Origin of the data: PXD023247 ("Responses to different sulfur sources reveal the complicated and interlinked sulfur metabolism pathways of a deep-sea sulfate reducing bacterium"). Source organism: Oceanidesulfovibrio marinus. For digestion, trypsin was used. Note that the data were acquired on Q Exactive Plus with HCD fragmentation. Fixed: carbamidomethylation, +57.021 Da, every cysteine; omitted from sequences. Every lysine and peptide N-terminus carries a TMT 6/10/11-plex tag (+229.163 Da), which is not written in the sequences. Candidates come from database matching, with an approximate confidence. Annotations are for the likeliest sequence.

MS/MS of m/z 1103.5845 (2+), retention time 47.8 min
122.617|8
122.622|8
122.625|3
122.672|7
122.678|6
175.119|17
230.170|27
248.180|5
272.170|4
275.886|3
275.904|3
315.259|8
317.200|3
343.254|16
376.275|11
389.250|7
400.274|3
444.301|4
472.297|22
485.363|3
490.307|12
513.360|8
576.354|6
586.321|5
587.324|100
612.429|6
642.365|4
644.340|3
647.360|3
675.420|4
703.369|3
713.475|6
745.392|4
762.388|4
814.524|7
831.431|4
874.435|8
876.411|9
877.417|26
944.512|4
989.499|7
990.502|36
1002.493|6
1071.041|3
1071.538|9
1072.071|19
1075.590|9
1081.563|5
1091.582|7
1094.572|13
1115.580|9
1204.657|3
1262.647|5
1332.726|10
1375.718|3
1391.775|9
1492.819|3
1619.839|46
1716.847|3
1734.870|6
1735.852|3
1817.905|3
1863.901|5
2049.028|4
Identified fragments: 175.119 y1 +R | 389.250 y3 +TI | 703.369 y6 +NAE | 831.431 y7 +Q | 944.512 y8 +L | 1091.582 y9 +F | 1204.657 y10 +I | 1332.726 y12 +GA | 1619.839 y15 +GTE | 1734.870 y16 +D | 1863.901 y17 +E | 343.254 b1 +L | 472.297 b2 +E | 587.324 b3 +D | 644.340 b4 +G | 745.392 b5 +T | 874.435 b6 +E | 1002.493 b8 +GA | 1115.580 b9 +I | 1262.647 b10 +F | 1375.718 b11 +L | 1817.905 b15 | 1716.847 y16-H2O | 315.259 a1 | 444.301 a2 | 1094.572 precursor-H2O++ | 230.170 cleaved tag
Interpretation: LEDGTEGAIFLQNAETIR
ID confidence: secure
Modified residues: only the fixed ones
Molecular formula: C93[13C]4H157N24[15N]O33
Precursor mass error: +2.9 ppm
Precursor neutral mass: 2205.154 Da
Order not shown by the fragments: G7-A8, N13-E15, T16-I17